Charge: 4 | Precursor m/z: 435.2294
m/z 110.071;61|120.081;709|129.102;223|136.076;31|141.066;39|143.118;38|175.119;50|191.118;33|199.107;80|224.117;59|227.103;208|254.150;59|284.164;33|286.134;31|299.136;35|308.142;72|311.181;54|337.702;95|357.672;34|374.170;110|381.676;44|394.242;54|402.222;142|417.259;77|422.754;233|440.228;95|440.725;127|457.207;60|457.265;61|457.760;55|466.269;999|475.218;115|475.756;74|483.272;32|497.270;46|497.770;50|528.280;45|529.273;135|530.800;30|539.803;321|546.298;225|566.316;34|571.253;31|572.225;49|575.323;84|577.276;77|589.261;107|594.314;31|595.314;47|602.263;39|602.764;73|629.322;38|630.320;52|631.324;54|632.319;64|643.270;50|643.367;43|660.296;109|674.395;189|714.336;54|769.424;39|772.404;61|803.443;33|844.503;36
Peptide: PEFTNAFSGLKENRK
Confidence: confident
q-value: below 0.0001
Source protein: Rubrerythrin diiron-binding domain-containing protein (Amuc_2055, B2UP94)
Protein positions: 2-16
Protein's organism: Akkermansia muciniphila
Order not fixed by the main ion series: P1-E2, N13-K15
Ions assigned: 120.081 = imm(F); 129.102 = y1-H2O; 199.107 = a2; 227.103 = b2; 311.181 = y8^3+; 337.702 = y5^2+; 374.170 = b3; 394.242 = y6^2+; 417.259 = y3; 422.754 = y7^2+; 457.207 = b4-H2O; 457.265 = y8-H2O^2+; 457.760 = y8-NH3^2+; 466.269 = y8^2+; 475.218 = b4; 529.273 = y4-NH3; 530.800 = y9-H2O^2+; 539.803 = y9^2+; 546.298 = y4; 566.316 = y10-H2O^2+; 571.253 = b5-H2O; 575.323 = y10^2+; 589.261 = b5; 643.270 = b6-NH3; 660.296 = b6; 674.395 = y5; 844.503 = y7

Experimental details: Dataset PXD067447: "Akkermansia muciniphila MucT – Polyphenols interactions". The sample was prepared from Akkermansia muciniphila ATCC BAA-835. Conditions of this sample: strain: MucT (ATCC BAA-835); material: cells; medium: basal medium; treatment: vehicle control; time: 12 h. The proteins underwent trypsin digestion. Fragmentation by HCD; spectra measured on Orbitrap Exploris 480.